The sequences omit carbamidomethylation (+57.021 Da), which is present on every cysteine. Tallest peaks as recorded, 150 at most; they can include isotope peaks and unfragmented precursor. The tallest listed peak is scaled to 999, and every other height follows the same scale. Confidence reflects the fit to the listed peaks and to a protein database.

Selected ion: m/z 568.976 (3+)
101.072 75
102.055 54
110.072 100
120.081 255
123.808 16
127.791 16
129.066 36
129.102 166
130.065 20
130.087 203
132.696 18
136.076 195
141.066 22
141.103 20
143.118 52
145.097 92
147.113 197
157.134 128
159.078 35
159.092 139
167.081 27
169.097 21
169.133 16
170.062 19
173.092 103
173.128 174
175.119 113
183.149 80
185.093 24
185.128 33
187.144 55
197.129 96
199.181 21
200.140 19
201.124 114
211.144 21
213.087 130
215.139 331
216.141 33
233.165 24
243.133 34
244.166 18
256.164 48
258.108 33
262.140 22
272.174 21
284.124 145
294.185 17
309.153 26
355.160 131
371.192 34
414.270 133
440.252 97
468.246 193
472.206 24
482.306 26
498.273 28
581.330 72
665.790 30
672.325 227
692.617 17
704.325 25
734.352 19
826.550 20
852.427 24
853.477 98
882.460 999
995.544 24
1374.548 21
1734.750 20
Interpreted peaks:
- y1 +R, 175.119
- y3 +HC, 472.206
- y5 +TV, 672.325
- y7 +PI, 882.460
- y8 +I, 995.544
- y8^2, 498.273
- b2 +EL, 243.133
- y10-18^2, 581.330
- a1, 102.055
- a2, 215.139
- int. AAL, 256.164
- int. DAA, 258.108
- int. PDA, 284.124
- int. PDAA, 355.160
- int. DAAL, 371.192
- int. PDAAL, 468.246
- imm H, 110.072
- a2 M+1, 216.141
Candidate: ELPDAALIPITVHCR
ID confidence: probable, 90%
Also possible: -
Mods: only the fixed ones; Monoisotopic mass: 1703.9029 Da; Intensity explained: 44%; Backbone bonds with an ion: 6 of 14; Protein match: Uncharacterized protein (Tb03.30P12.140, Q57ZE9); Residues: 1387-1401

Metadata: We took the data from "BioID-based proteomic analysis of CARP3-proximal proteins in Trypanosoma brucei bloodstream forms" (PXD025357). The sample comes from Trypanosoma brucei. Sample conditions: material: cells; time: bloodstream form. The proteins were cleaved with trypsin. The data come from Q Exactive. Processing: isotope clusters collapsed and converted to charge 1; other peaks left as measured.